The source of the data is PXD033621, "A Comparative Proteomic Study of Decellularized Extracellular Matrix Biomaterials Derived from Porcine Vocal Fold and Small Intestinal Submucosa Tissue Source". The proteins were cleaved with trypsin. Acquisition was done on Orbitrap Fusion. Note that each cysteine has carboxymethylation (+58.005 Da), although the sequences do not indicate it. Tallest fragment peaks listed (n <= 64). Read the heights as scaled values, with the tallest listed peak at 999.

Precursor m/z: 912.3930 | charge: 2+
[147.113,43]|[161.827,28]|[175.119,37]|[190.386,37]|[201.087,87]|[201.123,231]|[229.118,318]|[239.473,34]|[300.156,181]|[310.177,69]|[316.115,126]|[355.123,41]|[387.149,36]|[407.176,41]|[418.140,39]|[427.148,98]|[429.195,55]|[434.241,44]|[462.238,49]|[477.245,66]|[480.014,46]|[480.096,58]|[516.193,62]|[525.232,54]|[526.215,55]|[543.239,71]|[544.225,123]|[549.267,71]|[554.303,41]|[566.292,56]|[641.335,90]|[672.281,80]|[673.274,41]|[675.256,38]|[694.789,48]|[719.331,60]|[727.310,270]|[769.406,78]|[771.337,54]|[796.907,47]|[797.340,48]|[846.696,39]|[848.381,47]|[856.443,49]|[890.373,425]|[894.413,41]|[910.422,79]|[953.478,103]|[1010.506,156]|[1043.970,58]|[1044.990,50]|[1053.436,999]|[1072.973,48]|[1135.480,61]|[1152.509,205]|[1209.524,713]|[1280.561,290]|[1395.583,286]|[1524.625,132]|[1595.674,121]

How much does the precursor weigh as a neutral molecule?
The expression (m/z − 1.00728) × 2 evaluates to 1822.771 Da.

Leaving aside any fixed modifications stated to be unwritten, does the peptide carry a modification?
No, none.

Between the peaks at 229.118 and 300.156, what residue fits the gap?
Measured gap 71.038 versus residue mass 71.037: a match to alanine (A).

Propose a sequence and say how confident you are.
1. VEAEDAGVYYCQQYK 99%

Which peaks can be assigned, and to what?
147.113 = y1, 201.087 = EA internal, 201.123 = a2, 229.118 = b2, 300.156 = b3, 310.177 = y2, 316.115 = AED internal, 387.149 = AEDA internal, 418.140 = CQQ internal, 429.195 = b4, 526.215 = b5-H2O, 544.225 = b5, 549.267 = y4-NH3, 566.292 = y4, 672.281 = b7, 727.310 = y5, 890.373 = y6, 1053.436 = y7, 1135.480 = y8-NH3, 1152.509 = y8, 1209.524 = y9, 1280.561 = y10, 1395.583 = y11, 1524.625 = y12, 1595.674 = y13

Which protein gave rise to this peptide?
Ig-like domain-containing protein (F1S9H7), residues 103 to 117; number of other genes with the same peptide: 4.

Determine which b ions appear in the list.
b2, b3, b4, b5 and b7.

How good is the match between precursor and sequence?
m/z (calc) = 912.3933; error = -0.3 ppm.